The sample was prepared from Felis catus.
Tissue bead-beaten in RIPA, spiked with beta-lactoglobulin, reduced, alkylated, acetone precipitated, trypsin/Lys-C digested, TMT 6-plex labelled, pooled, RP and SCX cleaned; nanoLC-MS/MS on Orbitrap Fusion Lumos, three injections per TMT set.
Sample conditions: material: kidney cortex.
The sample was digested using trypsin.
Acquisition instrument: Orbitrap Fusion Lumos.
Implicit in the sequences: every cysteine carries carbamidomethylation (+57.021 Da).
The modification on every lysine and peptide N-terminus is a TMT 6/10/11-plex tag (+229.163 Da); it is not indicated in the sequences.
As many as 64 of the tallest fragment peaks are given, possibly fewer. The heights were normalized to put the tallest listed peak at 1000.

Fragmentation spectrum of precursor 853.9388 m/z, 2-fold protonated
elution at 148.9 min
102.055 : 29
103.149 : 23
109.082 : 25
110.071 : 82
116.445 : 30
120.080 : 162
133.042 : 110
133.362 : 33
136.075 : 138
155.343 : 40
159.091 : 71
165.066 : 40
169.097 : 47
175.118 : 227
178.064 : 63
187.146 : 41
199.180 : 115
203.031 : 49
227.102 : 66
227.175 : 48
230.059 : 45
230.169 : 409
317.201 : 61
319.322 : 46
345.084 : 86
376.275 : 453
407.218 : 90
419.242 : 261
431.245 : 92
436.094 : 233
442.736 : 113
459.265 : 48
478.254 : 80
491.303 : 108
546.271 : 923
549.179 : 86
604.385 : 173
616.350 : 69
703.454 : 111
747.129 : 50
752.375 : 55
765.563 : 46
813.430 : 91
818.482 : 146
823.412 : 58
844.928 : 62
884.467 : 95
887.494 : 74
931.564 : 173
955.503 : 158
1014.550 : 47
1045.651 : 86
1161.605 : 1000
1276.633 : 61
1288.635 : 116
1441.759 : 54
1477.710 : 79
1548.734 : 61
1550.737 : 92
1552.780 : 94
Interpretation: SNDPVAAAFADMLR
Estimated confidence: 0.99
Modifications: only the fixed ones
Mass error: -1.8 ppm
Share of listed intensity explained: 50%
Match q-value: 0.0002
Protein: Tropomodulin 3 (TMOD3, A0ABI7ZNA3)
Protein positions: 239-252
Protein's organism: Felis catus
Order taken from the database: P4-A6, F9-D11, M12-L13
Peak annotations:
ion	m/z
y1	175.12
y3	419.24
y6	752.38
y7	823.41
y11	1161.61
y12	1276.63
b1	317.20
b2	431.25
b3	546.27
b6	813.43
b7	884.47
b8	955.50
b11	1288.64
precursor-H2O^2	844.93
immonium F	120.08
cleaved tag	230.17